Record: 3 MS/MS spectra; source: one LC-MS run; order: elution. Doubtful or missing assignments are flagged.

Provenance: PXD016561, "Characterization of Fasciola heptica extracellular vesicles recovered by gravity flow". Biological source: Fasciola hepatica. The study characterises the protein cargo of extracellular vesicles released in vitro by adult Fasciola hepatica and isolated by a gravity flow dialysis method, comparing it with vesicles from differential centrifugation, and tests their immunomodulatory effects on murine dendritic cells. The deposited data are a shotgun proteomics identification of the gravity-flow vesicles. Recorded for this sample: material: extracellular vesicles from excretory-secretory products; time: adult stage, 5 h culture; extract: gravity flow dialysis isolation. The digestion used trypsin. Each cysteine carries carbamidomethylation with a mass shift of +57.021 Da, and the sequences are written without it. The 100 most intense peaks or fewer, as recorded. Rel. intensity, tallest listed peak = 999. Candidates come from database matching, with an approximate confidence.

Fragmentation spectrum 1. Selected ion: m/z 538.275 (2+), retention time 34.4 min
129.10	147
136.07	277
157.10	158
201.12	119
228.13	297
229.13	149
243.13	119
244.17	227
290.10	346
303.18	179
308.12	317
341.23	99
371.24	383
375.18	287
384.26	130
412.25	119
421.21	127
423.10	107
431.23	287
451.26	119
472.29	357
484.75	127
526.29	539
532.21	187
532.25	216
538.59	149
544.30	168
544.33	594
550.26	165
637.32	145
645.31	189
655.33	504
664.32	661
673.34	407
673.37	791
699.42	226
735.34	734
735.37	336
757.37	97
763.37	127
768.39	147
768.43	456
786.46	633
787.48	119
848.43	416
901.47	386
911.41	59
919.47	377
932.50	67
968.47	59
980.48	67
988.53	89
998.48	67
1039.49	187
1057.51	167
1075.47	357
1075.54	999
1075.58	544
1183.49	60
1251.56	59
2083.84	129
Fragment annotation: 303.18 y2; 431.23 y3; 544.33 y4; 673.37 y5; 786.46 y6; 901.47 y7; 290.10 b3; 645.31 b6; 768.43 y6-18; 1075.54 precursor
Shortlist:
1. SSDIEIQQR - 85%
2. SGYIEPGQPK - 5%
More than one sequence is compatible with the scan.
Order taken from the database: Q8-R9

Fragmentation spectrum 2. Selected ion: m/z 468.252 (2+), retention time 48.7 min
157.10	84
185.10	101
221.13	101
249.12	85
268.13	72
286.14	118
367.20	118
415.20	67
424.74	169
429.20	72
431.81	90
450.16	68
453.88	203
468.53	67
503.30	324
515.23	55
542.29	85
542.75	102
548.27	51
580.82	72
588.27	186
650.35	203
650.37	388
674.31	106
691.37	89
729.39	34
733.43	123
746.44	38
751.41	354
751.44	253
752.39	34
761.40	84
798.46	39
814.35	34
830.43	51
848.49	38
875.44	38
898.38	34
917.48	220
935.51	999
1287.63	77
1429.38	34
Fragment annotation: 503.30 y4; 650.37 y5; 751.41 y6; 424.74 y7^2+; 286.14 b3; 761.40 b7; 367.20 y6-18^2+; 268.13 b3-18; 415.20 b4-18; 157.10 a2
Shortlist:
1. SPTFTNLR - 90%
Order taken from the database: T5-L7

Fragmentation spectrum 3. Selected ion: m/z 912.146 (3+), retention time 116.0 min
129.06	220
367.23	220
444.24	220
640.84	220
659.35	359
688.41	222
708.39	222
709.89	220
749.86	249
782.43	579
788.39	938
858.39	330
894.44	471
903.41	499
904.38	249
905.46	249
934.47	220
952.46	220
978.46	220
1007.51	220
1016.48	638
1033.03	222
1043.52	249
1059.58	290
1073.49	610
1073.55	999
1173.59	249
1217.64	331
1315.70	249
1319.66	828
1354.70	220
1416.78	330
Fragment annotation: 788.39 y7; 903.41 y8; 1016.48 y9; 1319.66 y12; 1217.64 b12; 708.39 b14^2+
Shortlist:
1. VSSQRPIGFSTGVVFVGLDNADEALR - 60%